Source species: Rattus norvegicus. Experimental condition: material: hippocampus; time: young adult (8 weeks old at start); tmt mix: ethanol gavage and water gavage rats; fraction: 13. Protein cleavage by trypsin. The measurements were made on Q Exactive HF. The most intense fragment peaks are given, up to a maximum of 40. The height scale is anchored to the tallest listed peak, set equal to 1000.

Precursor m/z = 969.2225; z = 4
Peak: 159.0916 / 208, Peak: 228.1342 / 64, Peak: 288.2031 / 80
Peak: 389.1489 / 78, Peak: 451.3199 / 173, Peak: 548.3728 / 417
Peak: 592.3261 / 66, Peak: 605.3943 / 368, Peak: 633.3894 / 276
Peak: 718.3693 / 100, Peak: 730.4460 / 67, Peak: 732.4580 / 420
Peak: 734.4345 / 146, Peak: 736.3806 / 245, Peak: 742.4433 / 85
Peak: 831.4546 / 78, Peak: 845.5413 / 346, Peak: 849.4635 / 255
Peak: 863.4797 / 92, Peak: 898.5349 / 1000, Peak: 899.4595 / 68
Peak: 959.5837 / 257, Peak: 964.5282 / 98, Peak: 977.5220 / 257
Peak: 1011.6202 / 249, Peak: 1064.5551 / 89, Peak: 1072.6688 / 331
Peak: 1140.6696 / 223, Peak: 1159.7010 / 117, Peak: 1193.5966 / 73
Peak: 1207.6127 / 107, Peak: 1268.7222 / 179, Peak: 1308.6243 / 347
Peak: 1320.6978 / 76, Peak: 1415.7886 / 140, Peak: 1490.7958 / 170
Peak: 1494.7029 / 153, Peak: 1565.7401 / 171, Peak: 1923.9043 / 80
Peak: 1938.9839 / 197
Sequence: [TMTpro]-ATDGSLQSEDWALNMEIC[Carbamidomethyl]DIINETEEGPK[TMTpro] - very high, 99%
Modifications: a TMTpro tag on the N-terminus, carbamidomethylation on C18 and a TMTpro tag on K29
Formula: C152[13C]14H263N37[15N]4O60S2
Calculated mass: 3872.8581 Da
Intensity explained: 47%
Bonds covered: 18 of 28
Protein match: Target of myb1 homolog (Chicken), isoform CRA_a (Tom1, A6JY95)
Species: Rattus norvegicus
Observed mass: 3872.861 Da
Stretches of unproven order: A1-D3, G4-S5, L13-M15, E16-I20, N22-E23
Peak annotations:
159.0916  imm(W)
228.1342  LN internal
389.1489  IC[Carbamidomethyl]D internal
451.3199  y1+
548.3728  y2+
592.3261  b3+
605.3943  y3+
718.3693  b5-H2O+
734.4345  y4+
736.3806  b5+
831.4546  b6-H2O+
849.4635  b6+
863.4797  y5+
964.5282  y6+
977.5220  b7+
1064.5551  b8+
1193.5966  b9+
1207.6127  y8+
1308.6243  b10+
1320.6978  y9+
1494.7029  b11+
1565.7401  b12+
1923.9043  b15+
Looks chimeric with: [TMTpro]-SLQVLNLSGNC[Carbamidomethyl]FQELPASLLELR/3 at m/z 969.20, with y2+ 288.2031, b3+ 633.3894, y6+ 730.4460, b4+ 732.4580, b5+ 845.5413, y8+ 898.5349, b6+ 959.5837, y9+ 1011.6202, b7+ 1072.6688, y10+ 1140.6696, b8+ 1159.7010, y11+ 1268.7222, y12+ 1415.7886, b11+ 1490.7958